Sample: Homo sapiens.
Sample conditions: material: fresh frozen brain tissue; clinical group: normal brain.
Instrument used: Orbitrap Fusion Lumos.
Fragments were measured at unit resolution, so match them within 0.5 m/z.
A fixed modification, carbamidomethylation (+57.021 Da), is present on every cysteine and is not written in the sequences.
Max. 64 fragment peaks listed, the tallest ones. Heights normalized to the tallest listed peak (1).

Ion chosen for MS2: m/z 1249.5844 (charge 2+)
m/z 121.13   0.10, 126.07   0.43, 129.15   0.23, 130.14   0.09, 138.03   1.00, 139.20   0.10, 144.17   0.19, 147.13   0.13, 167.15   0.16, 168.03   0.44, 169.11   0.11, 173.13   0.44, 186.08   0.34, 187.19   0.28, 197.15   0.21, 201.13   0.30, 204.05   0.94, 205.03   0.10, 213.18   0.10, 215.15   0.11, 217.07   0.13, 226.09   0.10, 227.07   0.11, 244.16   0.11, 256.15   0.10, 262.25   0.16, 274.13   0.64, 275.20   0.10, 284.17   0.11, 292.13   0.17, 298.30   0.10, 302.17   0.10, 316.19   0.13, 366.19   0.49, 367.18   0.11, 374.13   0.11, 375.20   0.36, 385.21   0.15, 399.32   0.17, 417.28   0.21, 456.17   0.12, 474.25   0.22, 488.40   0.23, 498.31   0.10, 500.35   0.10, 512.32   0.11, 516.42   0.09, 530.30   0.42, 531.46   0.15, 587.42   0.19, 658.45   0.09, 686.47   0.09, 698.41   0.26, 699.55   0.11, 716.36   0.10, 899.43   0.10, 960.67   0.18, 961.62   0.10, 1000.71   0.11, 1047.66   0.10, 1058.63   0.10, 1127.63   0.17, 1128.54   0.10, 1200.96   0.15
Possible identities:
#1 VSGDDVIEKDSPES[Phospho]PFEVIIDK | low
#2 VSGDDVIEKDS[Phospho]PESPFEVIIDK | low
Taxon: Homo sapiens
Interpreted peaks (first sequence): [(129.15, "y1-H2O"), (147.13, "y1"), (187.19, "b2"), (226.09, "b3-H2O"), (244.16, "b3"), (262.25, "y2"), (375.20, "y3"), (456.17, "b5-H2O"), (474.25, "b5"), (488.40, "y4"), (587.42, "y5"), (658.45, "a7"), (686.47, "b7"), (716.36, "y6"), (960.67, "y8"), (961.62, "y8 iso1"), (1058.63, "b10"), (1127.63, "y9 or b11-H2O"), (1200.96, "precursor-H3PO4²⁺")]